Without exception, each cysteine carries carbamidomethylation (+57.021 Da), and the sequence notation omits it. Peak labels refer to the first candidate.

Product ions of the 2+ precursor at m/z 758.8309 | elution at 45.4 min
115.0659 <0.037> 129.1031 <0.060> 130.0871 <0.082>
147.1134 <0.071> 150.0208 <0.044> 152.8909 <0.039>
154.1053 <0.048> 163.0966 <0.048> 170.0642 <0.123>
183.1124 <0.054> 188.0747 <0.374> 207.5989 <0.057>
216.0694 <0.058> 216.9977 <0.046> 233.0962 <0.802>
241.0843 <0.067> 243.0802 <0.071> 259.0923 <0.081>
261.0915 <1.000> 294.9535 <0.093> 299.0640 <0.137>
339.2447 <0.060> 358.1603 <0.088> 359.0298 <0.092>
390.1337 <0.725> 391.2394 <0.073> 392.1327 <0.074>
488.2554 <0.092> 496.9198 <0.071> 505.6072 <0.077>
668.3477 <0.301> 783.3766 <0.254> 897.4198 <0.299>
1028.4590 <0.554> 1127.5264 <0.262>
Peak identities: {"b2": 261.0915, "a2": 233.0962, "b3": 390.1337, "y8": 1028.4590, "y5": 668.3477, "y7": 897.4198, "y9": 1127.5264, "y6": 783.3766, "y4-NH3": 488.2554, "internal EEV": 358.1603, "y1-NH3": 130.0871, "internal EE": 259.0923, "y3": 391.2394, "y1": 147.1134, "b2-H2O": 243.0802, "internal EE-H2O": 241.0843, "y1-H2O": 129.1031}
Match: MEEVMNDYNMLK, probability 99%
Calculated mass: 1515.6408 Da
Precursor mass error: +4.3 ppm
Matched intensity: 76%
Source protein: Intraflagellar transport protein 74 homolog (IFT74, Q96LB3)
Residues: 166-177
Taxon: Homo sapiens
Precursor neutral mass: 1515.647 Da
Stretches of unproven order: M1-E2, Y8-N9, M10-L11

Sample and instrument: Material from Homo sapiens was analysed. Precursor fragmentation: HCD.